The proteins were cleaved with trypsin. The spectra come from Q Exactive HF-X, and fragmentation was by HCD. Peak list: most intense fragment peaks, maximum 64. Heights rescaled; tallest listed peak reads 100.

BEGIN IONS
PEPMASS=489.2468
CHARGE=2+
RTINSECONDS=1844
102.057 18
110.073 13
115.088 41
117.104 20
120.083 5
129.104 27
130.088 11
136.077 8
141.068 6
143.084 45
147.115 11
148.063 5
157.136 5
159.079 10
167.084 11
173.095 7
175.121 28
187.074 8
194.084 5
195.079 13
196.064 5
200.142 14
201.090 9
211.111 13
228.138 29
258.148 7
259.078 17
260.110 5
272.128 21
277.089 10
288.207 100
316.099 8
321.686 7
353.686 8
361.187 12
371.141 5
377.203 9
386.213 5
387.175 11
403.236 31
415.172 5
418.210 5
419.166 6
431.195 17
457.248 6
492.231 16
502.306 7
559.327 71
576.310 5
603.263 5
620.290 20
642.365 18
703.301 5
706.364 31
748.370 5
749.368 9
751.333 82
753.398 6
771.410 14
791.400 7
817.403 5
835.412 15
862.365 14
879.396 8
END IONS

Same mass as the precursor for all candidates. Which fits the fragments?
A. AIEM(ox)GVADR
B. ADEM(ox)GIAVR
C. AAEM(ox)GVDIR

Candidate C.

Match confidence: very strong, 99%
Peak assignments: 102.057 = immonium E; 115.088 = a2; 143.084 = b2; 173.095 = internal AE-28; 175.121 = y1; 201.090 = internal AE; 259.078 = internal EM(ox)-18; 272.128 = b3; 277.089 = internal EM(ox); 288.207 = y2; 321.686 = y6-64^2; 353.686 = y6^2; 386.213 = y3-17; 403.236 = y3; 418.210 = y7^2; 419.166 = b4; 457.248 = precursor-64^2; 502.306 = y4; 559.327 = y5; 642.365 = y6-64; 706.364 = y6; 771.410 = y7-64; 817.403 = y7-18; 835.412 = y7
Looks chimeric with: VQMQMGER (2+), giving 228.138 = b2; 361.187 = y3; 492.231 = y4; 620.290 = y5; 751.333 = y6; 879.396 = y7